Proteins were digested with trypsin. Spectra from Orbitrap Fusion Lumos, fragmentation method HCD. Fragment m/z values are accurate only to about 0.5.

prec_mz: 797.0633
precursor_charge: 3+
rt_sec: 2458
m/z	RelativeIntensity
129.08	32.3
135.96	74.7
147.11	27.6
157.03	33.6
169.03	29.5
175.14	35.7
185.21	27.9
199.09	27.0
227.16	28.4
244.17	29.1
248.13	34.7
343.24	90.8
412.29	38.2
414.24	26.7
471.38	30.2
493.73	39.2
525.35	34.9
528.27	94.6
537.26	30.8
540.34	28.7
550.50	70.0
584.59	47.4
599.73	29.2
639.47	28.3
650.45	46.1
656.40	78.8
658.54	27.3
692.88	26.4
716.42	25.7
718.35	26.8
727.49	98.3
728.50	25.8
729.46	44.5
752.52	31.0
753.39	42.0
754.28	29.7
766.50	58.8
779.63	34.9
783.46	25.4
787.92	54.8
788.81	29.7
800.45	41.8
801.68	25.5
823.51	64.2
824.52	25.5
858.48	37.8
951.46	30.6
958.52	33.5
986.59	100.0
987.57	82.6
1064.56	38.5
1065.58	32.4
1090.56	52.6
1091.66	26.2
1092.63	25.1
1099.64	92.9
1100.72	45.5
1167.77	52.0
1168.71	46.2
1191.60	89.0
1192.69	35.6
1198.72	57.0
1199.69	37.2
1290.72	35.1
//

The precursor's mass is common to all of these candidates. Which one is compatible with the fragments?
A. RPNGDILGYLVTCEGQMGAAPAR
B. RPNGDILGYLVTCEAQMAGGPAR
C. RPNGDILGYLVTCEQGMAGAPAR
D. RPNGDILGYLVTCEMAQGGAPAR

D, peptide RPNGDILGYLVTCEMAQGGAPAR.

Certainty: very strong
Peak identities: 175.14 y1 | 343.24 y3 | 414.24 y4 | 471.38 y5 | 528.27 y6 | 656.40 y7 | 727.49 y8 | 858.48 y9 | 987.57 y10 | 1090.56 y11 | 1191.60 y12 | 1290.72 y13 | 540.34 b5 | 823.51 b8 | 412.29 b8(2+) | 986.59 b9 | 1099.64 b10 | 550.50 b10(2+) | 1198.72 b11 | 599.73 b11(2+) | 650.45 b12(2+) | 639.47 y7-NH3 | 692.88 b13-H2O(2+) | 129.08 a1 | 766.50 b7 or b14(2+) | 728.50 y8 isotope | 824.52 b8 isotope | 1091.66 y11 isotope | 1100.72 b10 isotope | 1192.69 y12 isotope | 1199.69 b11 isotope